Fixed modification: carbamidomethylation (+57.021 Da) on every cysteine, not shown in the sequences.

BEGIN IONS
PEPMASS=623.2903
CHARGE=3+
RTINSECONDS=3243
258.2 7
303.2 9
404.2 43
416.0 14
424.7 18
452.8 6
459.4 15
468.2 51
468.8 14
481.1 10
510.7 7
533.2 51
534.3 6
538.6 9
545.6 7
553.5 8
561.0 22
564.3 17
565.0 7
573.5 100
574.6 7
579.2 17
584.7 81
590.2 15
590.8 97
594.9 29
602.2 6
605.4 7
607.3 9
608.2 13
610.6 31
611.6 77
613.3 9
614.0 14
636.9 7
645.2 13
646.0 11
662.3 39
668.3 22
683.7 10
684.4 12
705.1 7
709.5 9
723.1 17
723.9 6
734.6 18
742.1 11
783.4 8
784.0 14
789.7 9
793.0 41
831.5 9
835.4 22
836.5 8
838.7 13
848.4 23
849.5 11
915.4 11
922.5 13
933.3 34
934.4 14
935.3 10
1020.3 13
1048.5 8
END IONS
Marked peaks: {"y2": 303.2, "y3": 404.2, "y4": 533.2, "y5": 662.3, "y6": 848.4, "y6++": 424.7, "y7++": 468.2, "y8": 1048.5, "y9++": 573.5, "y12++": 709.5, "y13++": 793.0, "b5": 579.2, "b9": 933.3, "b10": 1020.3, "b10++": 510.7, "b12++": 668.3, "b14++": 783.4, "b5-H3PO4": 481.1, "b9-H2O": 915.4, "b10-H3PO4": 922.5, "b11-H2O++": 594.9, "b13-H3PO4++": 683.7, "b14-H3PO4++": 734.6, "y11++ or y5-NH3": 645.2, "prec-H3PO4+++": 590.8, "y4 isotope": 534.3, "b9 isotope": 934.4}
Best hit: GLLS[Phospho]QGSPLSWEETQR (prob. 60%); alternatively GLLSQGS[Phospho]PLSWEETQR (prob. 40%)
The doubt is over which residue is modified.

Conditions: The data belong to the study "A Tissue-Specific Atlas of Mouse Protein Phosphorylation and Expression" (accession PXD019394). Species of origin: Mus musculus. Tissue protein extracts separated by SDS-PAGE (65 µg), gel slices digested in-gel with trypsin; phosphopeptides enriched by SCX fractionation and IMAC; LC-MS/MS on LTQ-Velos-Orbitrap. Sample details: run type: fraction series; material: testis; extract: phosphopeptides, SCX-IMAC enrichment; fraction: 3. The digest was prepared with trypsin. Tandem mass spectra were obtained by CID. Low-resolution MS/MS; allow 0.5 m/z on fragment masses.